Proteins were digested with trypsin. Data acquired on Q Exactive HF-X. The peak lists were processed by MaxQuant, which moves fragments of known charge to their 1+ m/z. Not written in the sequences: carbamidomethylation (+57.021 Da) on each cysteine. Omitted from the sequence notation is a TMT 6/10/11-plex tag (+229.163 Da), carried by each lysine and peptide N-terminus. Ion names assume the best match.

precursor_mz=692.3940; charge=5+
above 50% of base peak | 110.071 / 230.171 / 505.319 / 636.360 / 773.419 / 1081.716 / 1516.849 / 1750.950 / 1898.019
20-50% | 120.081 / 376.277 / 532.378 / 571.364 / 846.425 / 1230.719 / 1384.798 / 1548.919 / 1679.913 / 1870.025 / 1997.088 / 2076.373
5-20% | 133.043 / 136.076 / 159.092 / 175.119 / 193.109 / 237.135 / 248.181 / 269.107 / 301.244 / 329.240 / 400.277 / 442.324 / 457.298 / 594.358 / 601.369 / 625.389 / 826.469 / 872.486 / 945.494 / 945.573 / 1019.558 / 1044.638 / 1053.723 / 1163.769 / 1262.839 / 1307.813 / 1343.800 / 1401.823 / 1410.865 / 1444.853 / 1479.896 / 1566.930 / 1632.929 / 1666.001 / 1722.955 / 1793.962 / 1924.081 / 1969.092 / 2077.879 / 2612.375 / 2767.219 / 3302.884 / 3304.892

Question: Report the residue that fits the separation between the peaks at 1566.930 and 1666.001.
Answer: The two peaks differ by 99.071; this matches valine (V), residue mass 99.068.

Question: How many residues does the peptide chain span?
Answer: A total of 25 residues.

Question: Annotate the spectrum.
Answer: 133.043 (Imm-C(cam)); 159.092 (Imm-W); 175.119 (y1); 230.171 (cleaved tag); 400.277 (b2); 532.378 (y2); 625.389 (b4); 945.573 (y6); 1044.638 (y7); 1053.723 (a6); 1081.716 (b6); 1230.719 (y8); 1307.813 (b8); 1343.800 (y9); 1444.853 (y10); 1479.896 (b10); 1548.919 (b11-H2O); 1566.930 (b11); 1632.929 (y12); 1666.001 (b12); 1997.088 (b15-NH3)

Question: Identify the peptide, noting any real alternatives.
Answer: GLPQVKPETASVCSTTLWVGQLDKR
Match probability: 0.99

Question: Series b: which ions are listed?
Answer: b2, b4, b6, b8, b10, b11 and b12.